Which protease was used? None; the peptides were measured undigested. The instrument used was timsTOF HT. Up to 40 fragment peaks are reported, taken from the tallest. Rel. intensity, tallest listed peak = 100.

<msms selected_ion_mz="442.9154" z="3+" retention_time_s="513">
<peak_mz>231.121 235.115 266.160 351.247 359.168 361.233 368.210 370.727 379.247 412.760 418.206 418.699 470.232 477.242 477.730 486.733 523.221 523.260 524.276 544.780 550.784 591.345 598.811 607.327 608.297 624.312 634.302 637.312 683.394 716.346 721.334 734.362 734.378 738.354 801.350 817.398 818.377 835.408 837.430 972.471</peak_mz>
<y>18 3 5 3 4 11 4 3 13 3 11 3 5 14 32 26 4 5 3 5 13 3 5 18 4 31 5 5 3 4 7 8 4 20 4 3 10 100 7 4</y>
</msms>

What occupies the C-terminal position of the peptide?
That is threonine (T).

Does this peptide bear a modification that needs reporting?
No, none.

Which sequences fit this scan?
IIKHPNFNSRT
ID confidence: 99%
Other possibilities: none

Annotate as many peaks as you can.
y7 835.408
y8-H2O++ 477.730
y5 624.312
y8++ 486.733
y6 738.354
y10++ 607.327
y4 477.242
y9++ 550.784
internal IKH 379.247
y7++ 418.206
y7-NH3 818.377
y6-NH3 721.334
internal KH 266.160
y10-NH3++ 598.811
y8 972.471
internal PNFNSR 716.346
y7-H2O 817.398

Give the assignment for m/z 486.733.
The signal at m/z 486.733 is annotated y8++: the last 8 residues (HPNFNSRT), charge 2+.

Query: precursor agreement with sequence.
theoretical_mz=442.9141; error=+3.0 ppm.

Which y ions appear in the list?
y4, y5, y6, y7, y8, y9 and y10.